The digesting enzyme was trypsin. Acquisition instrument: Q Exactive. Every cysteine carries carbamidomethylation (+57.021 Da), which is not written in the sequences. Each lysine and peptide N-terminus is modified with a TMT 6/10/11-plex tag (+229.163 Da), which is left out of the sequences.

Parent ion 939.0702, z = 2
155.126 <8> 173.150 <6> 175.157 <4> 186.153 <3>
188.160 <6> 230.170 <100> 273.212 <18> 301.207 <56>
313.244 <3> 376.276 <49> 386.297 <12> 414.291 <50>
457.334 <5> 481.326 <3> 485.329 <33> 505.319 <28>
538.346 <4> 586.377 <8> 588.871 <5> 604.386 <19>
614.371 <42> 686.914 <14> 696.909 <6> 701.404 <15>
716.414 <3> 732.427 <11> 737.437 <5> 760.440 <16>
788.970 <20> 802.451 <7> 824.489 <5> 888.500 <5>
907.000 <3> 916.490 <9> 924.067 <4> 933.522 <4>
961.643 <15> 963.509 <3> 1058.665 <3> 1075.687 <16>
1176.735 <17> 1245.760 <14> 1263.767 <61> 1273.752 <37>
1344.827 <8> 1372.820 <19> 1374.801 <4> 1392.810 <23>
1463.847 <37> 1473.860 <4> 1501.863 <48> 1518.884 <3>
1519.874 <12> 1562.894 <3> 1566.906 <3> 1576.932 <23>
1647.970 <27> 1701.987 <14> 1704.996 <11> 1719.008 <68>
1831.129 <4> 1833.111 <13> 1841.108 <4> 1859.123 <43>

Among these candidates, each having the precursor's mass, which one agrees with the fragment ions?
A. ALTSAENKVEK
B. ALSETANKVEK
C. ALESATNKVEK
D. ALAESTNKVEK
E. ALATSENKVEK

D, sequence ALAESTNKVEK.

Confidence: 0.99
Ions assigned:
m/z 230.170: tag ion
m/z 273.212: a1
m/z 301.207: b1
m/z 376.276: y1
m/z 386.297: a2
m/z 414.291: b2
m/z 457.334: a3
m/z 485.329: b3
m/z 505.319: y2
m/z 538.346: y5(2+)
m/z 586.377: y3-H2O
m/z 588.871: y6(2+)
m/z 604.386: y3
m/z 614.371: b4
m/z 686.914: b9(2+)
m/z 696.909: y8(2+)
m/z 701.404: b5
m/z 732.427: y9(2+)
m/z 788.970: y10(2+)
m/z 802.451: b6
m/z 888.500: a7
m/z 916.490: b7
m/z 961.643: y4
m/z 1058.665: y5-NH3
m/z 1075.687: y5
m/z 1176.735: y6
m/z 1245.760: y7-H2O
m/z 1263.767: y7
m/z 1273.752: b8
m/z 1344.827: a9
m/z 1372.820: b9
m/z 1374.801: y8-H2O
m/z 1392.810: y8
m/z 1463.847: y9
m/z 1473.860: a10
m/z 1501.863: b10
m/z 1576.932: y10